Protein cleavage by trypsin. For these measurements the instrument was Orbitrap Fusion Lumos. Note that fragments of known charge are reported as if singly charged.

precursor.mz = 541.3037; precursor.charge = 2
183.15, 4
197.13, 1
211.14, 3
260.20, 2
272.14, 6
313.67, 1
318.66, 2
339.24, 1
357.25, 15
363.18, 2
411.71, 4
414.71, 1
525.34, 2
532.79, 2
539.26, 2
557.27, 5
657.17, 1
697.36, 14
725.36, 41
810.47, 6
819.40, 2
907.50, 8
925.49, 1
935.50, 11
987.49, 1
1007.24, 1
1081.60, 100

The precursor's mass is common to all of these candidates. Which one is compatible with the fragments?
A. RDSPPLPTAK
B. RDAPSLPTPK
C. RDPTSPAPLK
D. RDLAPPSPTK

Candidate C: RDPTSPAPLK.

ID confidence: 99%
Explained peaks:
* 183.15 = internal PL-CO
* 211.14 = internal PL
* 260.20 = y2
* 272.14 = b2
* 318.66 = b6-H2O 2+
* 339.24 = y3-H2O
* 357.25 = y3
* 363.18 = b7 2+
* 411.71 = b8 2+
* 525.34 = y5
* 532.79 = precursor-NH3 2+
* 539.26 = b5-H2O
* 557.27 = b5
* 697.36 = a7
* 725.36 = b7
* 810.47 = y8
* 907.50 = a9
* 925.49 = y9
* 935.50 = b9
* 1081.60 = precursor